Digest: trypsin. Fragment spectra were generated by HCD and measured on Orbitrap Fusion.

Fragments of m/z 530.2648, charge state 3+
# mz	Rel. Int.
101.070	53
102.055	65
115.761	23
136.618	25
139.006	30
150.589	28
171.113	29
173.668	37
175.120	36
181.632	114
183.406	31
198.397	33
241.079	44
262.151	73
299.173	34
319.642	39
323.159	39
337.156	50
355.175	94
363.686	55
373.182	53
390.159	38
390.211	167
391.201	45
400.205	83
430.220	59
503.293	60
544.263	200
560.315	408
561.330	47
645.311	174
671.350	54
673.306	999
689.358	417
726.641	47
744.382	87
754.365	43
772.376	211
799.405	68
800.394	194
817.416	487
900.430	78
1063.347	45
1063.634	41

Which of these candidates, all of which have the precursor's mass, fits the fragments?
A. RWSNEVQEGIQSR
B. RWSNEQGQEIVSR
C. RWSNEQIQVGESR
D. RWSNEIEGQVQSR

RWSNEVQEGIQSR, option A. In terms of matched b and y ions, the counts are 13 for A, 6 for B, 7 for C and 7 for D.

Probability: 99%
Marked peaks: 101.070 [imm. Q] | 102.055 [imm. E] | 171.113 [int GI] | 175.120 [y1] | 262.151 [y2] | 299.173 [int GIQ] | 337.156 [b5^2+] | 373.182 [y3-NH3] | 390.211 [y3] | 400.205 [y7-H2O^2+] | 430.220 [b3] | 503.293 [y4] | 544.263 [b4] | 560.315 [y5] | 645.311 [a5] | 671.350 [y6-H2O] | 673.306 [b5] | 689.358 [y6] | 744.382 [a6] | 754.365 [b6-H2O] | 772.376 [b6] | 799.405 [y7-H2O] | 800.394 [y7-NH3] | 817.416 [y7] | 900.430 [b7]